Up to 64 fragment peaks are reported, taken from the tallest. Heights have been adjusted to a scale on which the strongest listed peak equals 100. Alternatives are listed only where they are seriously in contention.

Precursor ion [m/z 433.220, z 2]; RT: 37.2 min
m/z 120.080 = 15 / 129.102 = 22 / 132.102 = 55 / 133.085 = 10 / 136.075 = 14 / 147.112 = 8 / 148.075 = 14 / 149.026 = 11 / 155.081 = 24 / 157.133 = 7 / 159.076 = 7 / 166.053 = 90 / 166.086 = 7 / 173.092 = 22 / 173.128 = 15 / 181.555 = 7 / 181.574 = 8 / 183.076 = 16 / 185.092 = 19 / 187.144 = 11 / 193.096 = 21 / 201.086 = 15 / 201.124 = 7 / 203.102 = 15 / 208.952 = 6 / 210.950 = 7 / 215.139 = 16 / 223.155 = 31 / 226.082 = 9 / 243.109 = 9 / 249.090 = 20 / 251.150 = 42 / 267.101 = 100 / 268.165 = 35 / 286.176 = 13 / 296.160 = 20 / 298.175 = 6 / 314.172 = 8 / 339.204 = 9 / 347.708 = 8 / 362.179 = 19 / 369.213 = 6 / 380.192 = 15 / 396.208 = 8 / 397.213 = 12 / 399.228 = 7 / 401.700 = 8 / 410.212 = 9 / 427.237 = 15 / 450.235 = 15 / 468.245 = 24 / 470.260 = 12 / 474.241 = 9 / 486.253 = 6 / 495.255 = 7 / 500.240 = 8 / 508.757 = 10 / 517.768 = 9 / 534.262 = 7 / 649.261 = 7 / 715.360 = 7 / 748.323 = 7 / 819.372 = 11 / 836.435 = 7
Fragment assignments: y1 166.053, y2 267.101, b2 201.086, b3 314.172, b5 486.253, y2-CH4SO 203.102, y2-H2O 249.090, y3-H2O 362.179, y5-H2O 534.262, b2-H2O 183.076, b3-H2O 296.160, b5-H2O 468.245, a2 173.092, a3 286.176
Possible identities:
1) EALATITM[Oxidation] | firm
Share of listed intensity explained: 37%
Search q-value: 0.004
Protein: Myelin and lymphocyte protein (MAL, P21145)
Position in protein: 106-113
Species: Homo sapiens
Measured neutral mass: 864.425 Da
Order not shown by the fragments: E1-A2, A4-T5

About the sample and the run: Derived from Homo sapiens. Proteolysis was carried out with chymotrypsin. Instrument: Orbitrap Eclipse; fragmentation: HCD.